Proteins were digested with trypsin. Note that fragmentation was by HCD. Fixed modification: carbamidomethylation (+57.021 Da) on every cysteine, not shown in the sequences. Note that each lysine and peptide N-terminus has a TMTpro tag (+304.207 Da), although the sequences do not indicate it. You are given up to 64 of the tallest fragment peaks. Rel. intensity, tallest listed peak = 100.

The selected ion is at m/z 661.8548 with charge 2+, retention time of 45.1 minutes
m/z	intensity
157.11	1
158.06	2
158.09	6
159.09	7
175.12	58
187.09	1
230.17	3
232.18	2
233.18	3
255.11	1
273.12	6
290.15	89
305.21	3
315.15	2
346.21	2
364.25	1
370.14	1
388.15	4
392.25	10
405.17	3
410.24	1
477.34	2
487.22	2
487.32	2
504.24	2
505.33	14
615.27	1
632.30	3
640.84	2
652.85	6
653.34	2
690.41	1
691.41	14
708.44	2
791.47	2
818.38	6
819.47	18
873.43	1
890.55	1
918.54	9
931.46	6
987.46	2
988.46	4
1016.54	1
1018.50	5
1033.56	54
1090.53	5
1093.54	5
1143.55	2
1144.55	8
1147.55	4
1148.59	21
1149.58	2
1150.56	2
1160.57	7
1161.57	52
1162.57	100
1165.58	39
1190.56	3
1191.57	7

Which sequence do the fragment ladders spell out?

The precursor is at m/z 661.8548, its charge is 2+, and its neutral mass is 1321.695 Da.

We read the y series from the C-terminus, starting from water plus a proton (19.018):
y1 175.12: +156.10 = R
y2 290.15: +115.03 = D
y3 405.17: +115.02 = D
y4 504.24: +99.07 = V
y5 632.30: +128.06 = Q
y6 818.38: +186.08 = W
y7 931.46: +113.08 = L/I
From the last y ion up to MH+: 391.24 = S with the terminal +304.21

b fragments, read from the N-terminus, starting with one proton (1.007):
b1 392.25: +391.24 = S with the terminal +304.21
b2 505.33: +113.08 = L/I
b3 691.41: +186.08 = W
b4 819.47: +128.06 = Q
b5 918.54: +99.07 = V
b6 1033.56: +115.02 = D
b7 1148.59: +115.03 = D
MH+ - H2O - last b ion: 156.10 = R

Spectrum assigned to SLWQVDDR (calc. 1321.695 Da). Caveat: nothing in these steps tells L from I.

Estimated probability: 0.99
Fragment matches:
y1: 175.12
y2: 290.15
y3: 405.17
y4: 504.24
y5: 632.30
y6: 818.38
y7: 931.46
b1: 392.25
b2: 505.33
b3: 691.41
b4: 819.47
b5: 918.54
b6: 1033.56
b7: 1148.59
y1-H2O: 157.11
y1-NH3: 158.09
y2-NH3: 273.12
y3-NH3: 388.15
y4-NH3: 487.22
y5-NH3: 615.27
b2-H2O: 487.32
b6-NH3: 1016.54
a1: 364.25
a2: 477.34
a4: 791.47
a5: 890.55
p-H2O²⁺: 652.85
p-NH3²⁺: 653.34
int. WQ: 315.15
imm W: 159.09
tag ion: 305.21